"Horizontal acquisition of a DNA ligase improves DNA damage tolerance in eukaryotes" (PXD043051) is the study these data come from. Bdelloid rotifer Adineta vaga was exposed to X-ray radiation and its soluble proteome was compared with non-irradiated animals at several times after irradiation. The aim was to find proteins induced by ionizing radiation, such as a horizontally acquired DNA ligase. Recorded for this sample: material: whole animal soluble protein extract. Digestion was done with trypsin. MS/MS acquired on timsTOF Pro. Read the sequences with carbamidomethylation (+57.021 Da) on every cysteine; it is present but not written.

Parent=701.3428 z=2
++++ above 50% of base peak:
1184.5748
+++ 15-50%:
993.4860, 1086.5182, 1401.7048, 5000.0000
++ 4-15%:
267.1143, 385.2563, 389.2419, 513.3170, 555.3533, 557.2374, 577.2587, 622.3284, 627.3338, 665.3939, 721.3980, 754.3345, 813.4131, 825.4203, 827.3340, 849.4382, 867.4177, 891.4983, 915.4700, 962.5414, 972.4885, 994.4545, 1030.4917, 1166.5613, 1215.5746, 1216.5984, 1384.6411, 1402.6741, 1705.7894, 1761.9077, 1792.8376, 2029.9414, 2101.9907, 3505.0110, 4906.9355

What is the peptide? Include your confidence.
* SVENFCYILEK, high

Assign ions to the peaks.
389.2419 y3, 577.2587 b5, 665.3939 y5, 825.4203 y6, 972.4885 y7, 1086.5182 y8, 1215.5746 y9
Probably mixed in: AFPGDTWDQPLR/2 at m/z 701.84, with 385.2563 y3, 513.3170 y4, 915.4700 y7, 1030.4917 y8, 1184.5748 y10